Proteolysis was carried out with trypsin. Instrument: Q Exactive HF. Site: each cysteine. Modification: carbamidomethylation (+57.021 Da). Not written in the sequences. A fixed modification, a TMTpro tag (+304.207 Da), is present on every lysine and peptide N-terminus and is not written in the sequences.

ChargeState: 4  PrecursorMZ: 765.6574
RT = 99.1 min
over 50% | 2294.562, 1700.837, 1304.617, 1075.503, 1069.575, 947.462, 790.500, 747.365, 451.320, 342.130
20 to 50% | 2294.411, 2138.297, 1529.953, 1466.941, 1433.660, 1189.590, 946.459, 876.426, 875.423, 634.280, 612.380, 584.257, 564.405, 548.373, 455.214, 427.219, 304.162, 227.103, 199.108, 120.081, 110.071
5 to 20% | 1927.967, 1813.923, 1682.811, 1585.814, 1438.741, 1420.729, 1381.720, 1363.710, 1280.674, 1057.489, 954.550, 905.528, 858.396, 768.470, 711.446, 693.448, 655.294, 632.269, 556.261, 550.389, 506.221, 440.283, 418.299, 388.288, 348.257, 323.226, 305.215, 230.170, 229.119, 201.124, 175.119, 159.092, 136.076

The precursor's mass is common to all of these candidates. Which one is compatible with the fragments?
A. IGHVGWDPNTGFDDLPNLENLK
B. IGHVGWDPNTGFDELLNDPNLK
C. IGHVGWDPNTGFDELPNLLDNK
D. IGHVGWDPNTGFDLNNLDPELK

Option D. Compare the matched b and y ions: 13 for A, 13 for B, 12 for C and 18 for D.

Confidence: 99%
Fragment assignments:
110.071	imm. H
120.081	imm. F
159.092	imm. W
305.215	tag ion
342.130	int(DPE)
418.299	b1
451.320	y1
455.214	int(LDPE)
564.405	y2
612.380	b3
632.269	int(PNTGFD)
693.448	y3
711.446	b4
768.470	b5
790.500	y4
905.528	y5
954.550	b6
1069.575	b7
1280.674	b9
1363.710	b10-H2O
1381.720	b10
1420.729	b11-H2O
1438.741	b11
1585.814	b12
1700.837	b13
1813.923	b14
1927.967	b15